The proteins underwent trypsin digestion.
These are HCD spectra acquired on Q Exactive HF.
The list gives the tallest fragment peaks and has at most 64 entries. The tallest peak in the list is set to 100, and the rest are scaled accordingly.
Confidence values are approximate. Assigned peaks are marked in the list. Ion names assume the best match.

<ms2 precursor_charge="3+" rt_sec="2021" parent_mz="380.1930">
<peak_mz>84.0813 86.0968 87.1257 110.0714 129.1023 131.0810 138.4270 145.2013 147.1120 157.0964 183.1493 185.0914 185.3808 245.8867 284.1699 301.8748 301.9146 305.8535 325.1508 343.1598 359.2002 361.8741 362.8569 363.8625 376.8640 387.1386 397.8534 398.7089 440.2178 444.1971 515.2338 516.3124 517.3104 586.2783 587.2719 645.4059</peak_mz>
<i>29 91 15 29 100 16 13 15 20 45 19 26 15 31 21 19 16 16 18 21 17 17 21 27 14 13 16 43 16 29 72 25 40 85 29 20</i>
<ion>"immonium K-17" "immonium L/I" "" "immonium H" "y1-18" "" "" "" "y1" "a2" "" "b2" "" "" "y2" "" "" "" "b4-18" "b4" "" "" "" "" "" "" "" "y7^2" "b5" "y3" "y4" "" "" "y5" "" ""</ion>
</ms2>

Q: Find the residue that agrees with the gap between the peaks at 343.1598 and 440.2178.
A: The interval measures 97.0580 and matches proline (P), residue mass 97.0528.

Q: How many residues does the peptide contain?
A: 11 residues.

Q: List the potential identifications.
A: SPTGPLAAC(cam)HK
Conf.: secure